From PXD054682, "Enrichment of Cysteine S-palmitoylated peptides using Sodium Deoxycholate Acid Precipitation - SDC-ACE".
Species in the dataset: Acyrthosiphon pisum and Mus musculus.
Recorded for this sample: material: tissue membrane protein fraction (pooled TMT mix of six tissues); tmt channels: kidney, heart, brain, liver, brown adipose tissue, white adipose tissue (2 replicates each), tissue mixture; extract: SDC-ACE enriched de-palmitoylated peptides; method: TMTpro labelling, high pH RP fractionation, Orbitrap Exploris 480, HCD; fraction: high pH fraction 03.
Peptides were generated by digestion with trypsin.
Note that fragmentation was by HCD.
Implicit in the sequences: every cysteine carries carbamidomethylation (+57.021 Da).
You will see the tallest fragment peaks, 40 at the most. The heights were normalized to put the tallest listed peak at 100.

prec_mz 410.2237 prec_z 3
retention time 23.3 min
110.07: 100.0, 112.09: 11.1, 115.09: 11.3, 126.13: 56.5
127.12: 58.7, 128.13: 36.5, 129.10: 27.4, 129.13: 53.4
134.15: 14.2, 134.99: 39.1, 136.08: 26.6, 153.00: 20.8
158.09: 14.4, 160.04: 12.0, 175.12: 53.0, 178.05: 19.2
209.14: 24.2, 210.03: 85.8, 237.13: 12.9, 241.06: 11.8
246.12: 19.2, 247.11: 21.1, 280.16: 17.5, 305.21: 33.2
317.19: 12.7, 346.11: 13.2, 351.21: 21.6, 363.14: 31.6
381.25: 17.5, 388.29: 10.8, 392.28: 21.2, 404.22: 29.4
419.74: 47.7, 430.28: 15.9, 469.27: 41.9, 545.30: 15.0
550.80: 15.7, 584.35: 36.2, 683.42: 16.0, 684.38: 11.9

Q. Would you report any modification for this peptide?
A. None.

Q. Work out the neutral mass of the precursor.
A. Result 1227.649 Da; calc: (m/z − 1.00728) × 3.

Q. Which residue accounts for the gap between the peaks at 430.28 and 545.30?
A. The interval measures 115.02 and matches aspartate (D), residue mass 115.03.

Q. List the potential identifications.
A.
1. QYVHRDLAAR	99%

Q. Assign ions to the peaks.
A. imm(H) 110.07; y1+ 175.12; y7++ 419.74; y8++ 469.27; parent-H2O+++ 404.22; imm(Y) 136.08; y6++ 351.21; y7+++ 280.16; y4+ 430.28; y9++ 550.80; y5+ 545.30; y1-NH3+ 158.09; y3+ 317.19; y6-NH3+ 684.38; imm(R-NH3) 112.09